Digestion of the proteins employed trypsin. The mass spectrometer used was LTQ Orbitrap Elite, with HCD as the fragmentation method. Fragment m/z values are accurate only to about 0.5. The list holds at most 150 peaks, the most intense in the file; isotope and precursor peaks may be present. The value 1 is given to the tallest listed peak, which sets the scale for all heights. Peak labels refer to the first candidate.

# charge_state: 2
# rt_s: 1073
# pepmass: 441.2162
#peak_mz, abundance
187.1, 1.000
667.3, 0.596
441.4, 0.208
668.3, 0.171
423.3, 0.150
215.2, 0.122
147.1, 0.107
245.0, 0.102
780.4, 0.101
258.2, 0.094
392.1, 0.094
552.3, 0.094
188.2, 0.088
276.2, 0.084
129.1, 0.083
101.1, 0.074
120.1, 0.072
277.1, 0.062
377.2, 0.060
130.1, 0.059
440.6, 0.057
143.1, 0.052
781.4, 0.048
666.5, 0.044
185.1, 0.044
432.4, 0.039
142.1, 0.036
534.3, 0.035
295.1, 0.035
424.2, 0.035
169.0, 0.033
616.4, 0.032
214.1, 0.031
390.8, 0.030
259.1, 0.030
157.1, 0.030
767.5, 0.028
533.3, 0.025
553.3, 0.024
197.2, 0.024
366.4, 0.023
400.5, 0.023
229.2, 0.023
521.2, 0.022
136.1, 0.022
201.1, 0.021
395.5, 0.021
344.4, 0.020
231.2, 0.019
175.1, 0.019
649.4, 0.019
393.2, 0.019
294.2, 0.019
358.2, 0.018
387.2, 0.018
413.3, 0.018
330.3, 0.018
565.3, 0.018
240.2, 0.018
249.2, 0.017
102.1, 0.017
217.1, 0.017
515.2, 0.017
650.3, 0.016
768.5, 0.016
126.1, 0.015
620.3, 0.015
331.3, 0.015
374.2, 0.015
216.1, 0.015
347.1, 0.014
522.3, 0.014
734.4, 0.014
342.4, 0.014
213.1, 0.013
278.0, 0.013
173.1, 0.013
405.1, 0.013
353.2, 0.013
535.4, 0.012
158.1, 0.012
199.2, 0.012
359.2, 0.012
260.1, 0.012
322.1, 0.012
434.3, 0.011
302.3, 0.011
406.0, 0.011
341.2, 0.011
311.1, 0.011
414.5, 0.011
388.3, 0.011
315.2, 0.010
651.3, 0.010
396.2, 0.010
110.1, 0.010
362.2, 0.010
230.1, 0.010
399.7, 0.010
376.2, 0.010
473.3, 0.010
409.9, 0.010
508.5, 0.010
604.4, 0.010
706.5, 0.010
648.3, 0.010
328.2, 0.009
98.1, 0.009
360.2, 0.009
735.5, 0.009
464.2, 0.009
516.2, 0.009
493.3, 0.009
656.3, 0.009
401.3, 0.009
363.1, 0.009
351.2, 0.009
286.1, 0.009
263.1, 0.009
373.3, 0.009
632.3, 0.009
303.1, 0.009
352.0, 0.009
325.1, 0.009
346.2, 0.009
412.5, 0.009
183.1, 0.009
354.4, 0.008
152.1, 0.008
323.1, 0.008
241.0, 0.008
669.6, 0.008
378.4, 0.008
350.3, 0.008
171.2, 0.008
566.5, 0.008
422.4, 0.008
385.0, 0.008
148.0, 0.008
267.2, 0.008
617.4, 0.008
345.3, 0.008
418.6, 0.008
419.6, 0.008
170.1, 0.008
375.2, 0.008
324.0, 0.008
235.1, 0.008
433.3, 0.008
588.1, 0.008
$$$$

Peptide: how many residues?
7 residues in total.

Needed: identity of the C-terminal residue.
Lysine [K].

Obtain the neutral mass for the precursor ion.
Take the m/z, subtract 1.00728, multiply what remains by 2, and you get 880.418 Da.

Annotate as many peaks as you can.
y1 +K 147.1 | y2 +E 276.2 | y3 +F 423.3 | y4 +E 552.3 | y5 +D 667.3 | y6 +L 780.4 | y6²⁺ 390.8 | b2 +TL 215.2 | y1-H2O 129.1 | y2-H2O 258.2 | y4-H2O 534.3 | b2-H2O 197.2 | a2 187.1 | precursor-H2O²⁺ 432.4 | imm(F) 120.1 | y3 M+1 424.2 | y4-H2O M+1 535.4 | y4 M+1 553.3 | y5 M+1 668.3 | y6 M+1 781.4

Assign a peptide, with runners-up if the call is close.
TLDEFEK
P(correct): 0.99
Alternative assignments: none